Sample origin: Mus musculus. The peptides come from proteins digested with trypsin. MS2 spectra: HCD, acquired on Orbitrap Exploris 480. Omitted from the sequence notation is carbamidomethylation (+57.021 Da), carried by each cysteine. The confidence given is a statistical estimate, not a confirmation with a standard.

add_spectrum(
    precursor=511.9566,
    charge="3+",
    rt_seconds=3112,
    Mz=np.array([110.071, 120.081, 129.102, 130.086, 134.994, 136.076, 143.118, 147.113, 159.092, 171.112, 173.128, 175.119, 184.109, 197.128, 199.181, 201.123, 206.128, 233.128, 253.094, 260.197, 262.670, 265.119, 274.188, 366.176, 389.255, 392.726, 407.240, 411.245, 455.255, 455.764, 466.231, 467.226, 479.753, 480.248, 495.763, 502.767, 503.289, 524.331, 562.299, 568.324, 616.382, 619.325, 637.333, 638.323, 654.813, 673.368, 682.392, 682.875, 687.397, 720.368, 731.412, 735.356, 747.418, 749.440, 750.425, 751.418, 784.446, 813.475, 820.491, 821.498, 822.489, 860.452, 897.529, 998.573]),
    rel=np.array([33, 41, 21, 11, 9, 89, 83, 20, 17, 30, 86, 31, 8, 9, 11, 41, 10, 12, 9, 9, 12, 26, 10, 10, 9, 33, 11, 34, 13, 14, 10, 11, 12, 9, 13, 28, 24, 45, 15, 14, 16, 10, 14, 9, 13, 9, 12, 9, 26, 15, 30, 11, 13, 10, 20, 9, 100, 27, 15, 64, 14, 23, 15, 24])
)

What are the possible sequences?
#1 AVLDHTIPYLHVR: near certain, 99%

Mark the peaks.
{"Imm-H": 110.071, "Imm-Y": 136.076, "a(2)": 143.118, "b(2)": 171.112, "y(1)": 175.119, "y(3)++": 206.128, "int DH": 253.094, "y(4)++": 262.670, "y(2)": 274.188, "int LDH": 366.176, "y(6)++": 392.726, "y(3)": 411.245, "y(11)+++": 455.255, "int LDHT": 467.226, "y(4)": 524.331, "y(9)++": 568.324, "b(6)-H2O": 619.325, "b(6)": 637.333, "y(11)-H2O++": 673.368, "y(5)": 687.397, "b(7)": 750.425, "y(6)": 784.446, "y(7)": 897.529, "y(8)": 998.573}